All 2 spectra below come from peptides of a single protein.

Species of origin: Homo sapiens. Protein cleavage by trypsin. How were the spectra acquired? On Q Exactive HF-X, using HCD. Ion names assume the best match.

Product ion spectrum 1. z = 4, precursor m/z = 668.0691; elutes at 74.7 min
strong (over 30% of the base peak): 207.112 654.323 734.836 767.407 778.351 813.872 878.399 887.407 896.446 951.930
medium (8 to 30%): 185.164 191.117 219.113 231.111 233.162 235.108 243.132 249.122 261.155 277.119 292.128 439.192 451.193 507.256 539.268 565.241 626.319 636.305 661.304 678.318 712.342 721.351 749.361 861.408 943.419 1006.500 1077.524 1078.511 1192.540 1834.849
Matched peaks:
261.155 → y2 +NK
451.193 → y4 +SC
565.241 → y5 +N
678.318 → y6 +L
749.361 → y7 +A
878.399 → y8 +E
1006.500 → y9 +K
1077.524 → y10 +A
539.268 → y10++
661.304 → y12++ +ED
734.836 → y13++ +F
778.351 → y14++ +S
813.872 → y15++ +A
887.407 → y16++ +F
951.930 → y17++ +E
861.408 → y23+++
507.256 → b5
654.323 → b6 +F
767.407 → b7 +I
896.446 → b8 +E
943.419 → y17-NH3++
636.305 → b6-H2O
191.117 → internal-AF-CO
207.112 → internal-YA-CO
219.113 → internal-AF
235.108 → internal-YA
243.132 → internal-IE
249.122 → internal-EF-CO
277.119 → internal-EF
292.128 → internal-GYA
439.192 → internal-GYAF
Candidate peptides:
1) SKGYAFIEFASFEDAKEALNSCNK (almost certain)

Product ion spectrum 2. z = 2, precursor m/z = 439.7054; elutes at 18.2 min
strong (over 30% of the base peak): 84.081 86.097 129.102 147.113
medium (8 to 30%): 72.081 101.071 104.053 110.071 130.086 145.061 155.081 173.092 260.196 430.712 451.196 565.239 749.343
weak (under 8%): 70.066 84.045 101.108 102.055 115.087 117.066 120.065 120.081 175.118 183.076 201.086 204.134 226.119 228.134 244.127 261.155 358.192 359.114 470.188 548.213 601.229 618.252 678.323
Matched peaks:
147.113 → y1 +K
261.155 → y2 +N
451.196 → y4 +SC
565.239 → y5 +N
678.323 → y6 +L
201.086 → b2 +EA
618.252 → b6
129.102 → y1-H2O
130.086 → y1-NH3
244.127 → y2-NH3
548.213 → y5-NH3
183.076 → b2-H2O
601.229 → b6-NH3
102.055 → a1
173.092 → a2
84.045 → immonium E-H2O
84.081 → immonium K-NH3
86.097 → immonium L/I
101.108 → immonium K
Candidate peptides:
1) EALNSCNK (almost certain)

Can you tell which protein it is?
Nucleolin (NCL, P19338).

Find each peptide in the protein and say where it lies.
SKGYAFIEFASFEDAKEALNSCNK (522-545), EALNSCNK (538-545).

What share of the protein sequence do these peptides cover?
Coverage by residue: 24 of 710 (3%).